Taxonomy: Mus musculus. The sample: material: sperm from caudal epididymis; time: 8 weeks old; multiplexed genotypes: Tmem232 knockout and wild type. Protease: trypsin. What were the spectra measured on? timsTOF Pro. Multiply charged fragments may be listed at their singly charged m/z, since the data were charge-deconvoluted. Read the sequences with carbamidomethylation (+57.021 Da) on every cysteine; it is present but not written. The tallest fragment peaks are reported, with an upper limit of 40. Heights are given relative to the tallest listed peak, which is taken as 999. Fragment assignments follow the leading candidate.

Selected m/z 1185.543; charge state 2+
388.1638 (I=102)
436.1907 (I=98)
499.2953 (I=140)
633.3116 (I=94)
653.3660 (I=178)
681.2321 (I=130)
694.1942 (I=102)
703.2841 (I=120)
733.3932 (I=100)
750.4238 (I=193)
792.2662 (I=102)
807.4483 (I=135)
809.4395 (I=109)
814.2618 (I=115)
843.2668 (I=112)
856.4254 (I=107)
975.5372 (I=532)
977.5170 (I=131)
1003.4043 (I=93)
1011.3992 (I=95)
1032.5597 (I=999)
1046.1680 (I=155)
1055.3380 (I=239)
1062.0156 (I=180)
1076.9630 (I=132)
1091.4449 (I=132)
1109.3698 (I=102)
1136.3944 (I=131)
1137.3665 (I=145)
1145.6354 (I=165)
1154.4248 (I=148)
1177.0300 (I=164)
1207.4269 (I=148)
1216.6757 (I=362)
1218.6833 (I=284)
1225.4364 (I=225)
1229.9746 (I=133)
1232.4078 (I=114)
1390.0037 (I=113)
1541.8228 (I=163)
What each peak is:
499.2953 y5
653.3660 y7
750.4238 y8
807.4483 y9
975.5372 y11
1032.5597 y12
1145.6354 y13
1216.6757 y14
1062.0156 y22^2
1055.3380 b9
1154.4248 b10
1225.4364 b11
733.3932 y8-NH3
1541.8228 y17-NH3
1136.3944 b10-H2O
1137.3665 b10-NH3
1207.4269 b11-H2O
1177.0300 precursor-NH3^2
Top hit: SCSCSETNEVALGPAGPPGGPGLR
Confidence: high
Modified residues: only the fixed ones
Monoisotopic mass: 2369.0740 Da
Share of listed intensity explained: 62%
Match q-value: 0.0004
Protein: Collagen alpha-1(XIV) chain (Col14a1, Q80X19)
Location: 1451-1474
Precursor neutral mass: 2369.071 Da
Stretches of unproven order: S1-C2, S3-E9, P14-A15, P18-G19, G20-R24